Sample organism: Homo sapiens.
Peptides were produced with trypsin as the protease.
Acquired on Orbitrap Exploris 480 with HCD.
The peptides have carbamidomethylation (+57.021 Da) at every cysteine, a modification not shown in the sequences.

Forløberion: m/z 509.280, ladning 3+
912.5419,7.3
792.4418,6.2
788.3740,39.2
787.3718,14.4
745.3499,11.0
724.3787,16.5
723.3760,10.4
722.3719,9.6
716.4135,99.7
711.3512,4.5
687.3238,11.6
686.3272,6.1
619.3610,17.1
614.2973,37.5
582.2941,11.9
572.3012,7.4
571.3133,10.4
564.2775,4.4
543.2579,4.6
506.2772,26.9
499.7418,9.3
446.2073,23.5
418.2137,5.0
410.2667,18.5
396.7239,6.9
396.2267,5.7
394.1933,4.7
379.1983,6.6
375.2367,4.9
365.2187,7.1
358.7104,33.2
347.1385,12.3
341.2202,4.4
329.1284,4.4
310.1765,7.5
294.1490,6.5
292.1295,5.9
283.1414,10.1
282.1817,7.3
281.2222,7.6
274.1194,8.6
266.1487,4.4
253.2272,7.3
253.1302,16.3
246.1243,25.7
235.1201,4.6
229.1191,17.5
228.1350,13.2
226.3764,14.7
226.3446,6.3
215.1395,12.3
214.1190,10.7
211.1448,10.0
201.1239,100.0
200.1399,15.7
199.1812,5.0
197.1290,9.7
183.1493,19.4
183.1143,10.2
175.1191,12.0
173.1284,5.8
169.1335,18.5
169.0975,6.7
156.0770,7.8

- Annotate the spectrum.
  y1 = 175.1191, y3 = 375.2367, y4 = 506.2772, y5 = 619.3610, y6 = 716.4135, y6²⁺ = 358.7104, y8 = 912.5419, b3 = 347.1385, b4 = 446.2073, b5 = 543.2579, b6 = 614.2973, b7 = 711.3512, b3-H2O = 329.1284, a4 = 418.2137, internal PAP = 266.1487, internal VPAP = 365.2187, internal QVPA = 396.2267

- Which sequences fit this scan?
  MSQVPAPVPLMSLR
Certainty: confident

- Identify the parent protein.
  Serine/arginine repetitive matrix protein 2 (SRRM2, Q9UQ35), residues 2208 to 2221.

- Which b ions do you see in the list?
  b3, b4, b5, b6 and b7.